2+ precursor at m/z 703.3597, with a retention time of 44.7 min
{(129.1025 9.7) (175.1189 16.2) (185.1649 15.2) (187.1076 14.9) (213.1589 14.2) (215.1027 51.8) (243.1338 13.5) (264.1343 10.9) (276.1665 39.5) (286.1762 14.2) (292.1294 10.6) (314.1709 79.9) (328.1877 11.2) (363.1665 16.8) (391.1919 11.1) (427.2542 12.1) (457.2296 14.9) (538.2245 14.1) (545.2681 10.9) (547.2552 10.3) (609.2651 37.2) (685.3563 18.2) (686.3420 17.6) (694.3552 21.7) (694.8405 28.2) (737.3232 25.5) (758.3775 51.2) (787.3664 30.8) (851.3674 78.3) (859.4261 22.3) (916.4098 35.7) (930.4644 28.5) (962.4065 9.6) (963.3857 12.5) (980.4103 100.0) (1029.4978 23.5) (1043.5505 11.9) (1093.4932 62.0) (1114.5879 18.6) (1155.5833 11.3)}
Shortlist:
#1 QYALATPGATGEAR: 90%
Mods: none
Calculated mass: 1404.6997 Da
Precursor mass error: +3.6 ppm
Cleavages seen: 6 of 13
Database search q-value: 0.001
Measured neutral mass: 1404.705 Da
Identified fragments:
175.1189,y1 +R
758.3775,y8
859.4261,y9 +T
930.4644,y10 +A
1043.5505,y11 +L
1114.5879,y12 +A
292.1294,b2 +QY
363.1665,b3 +A
264.1343,a2
694.3552,prec-18^2+
694.8405,prec-17^2+
286.1762,int(LAT)
Likely interfering peptide: VDVLENQAM[Oxidation]DTR/2 at m/z 703.83, with b2 215.1027, y2 276.1665, b3 314.1709, y3 391.1919, b4 427.2542, y5 609.2651, y6 737.3232, y7 851.3674, y8 980.4103, y9 1093.4932

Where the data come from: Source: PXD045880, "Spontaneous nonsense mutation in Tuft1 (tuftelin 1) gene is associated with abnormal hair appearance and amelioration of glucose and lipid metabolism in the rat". The specimen is from Rattus norvegicus. The protease here was trypsin. MS2 spectra: HCD, acquired on Orbitrap Exploris 480.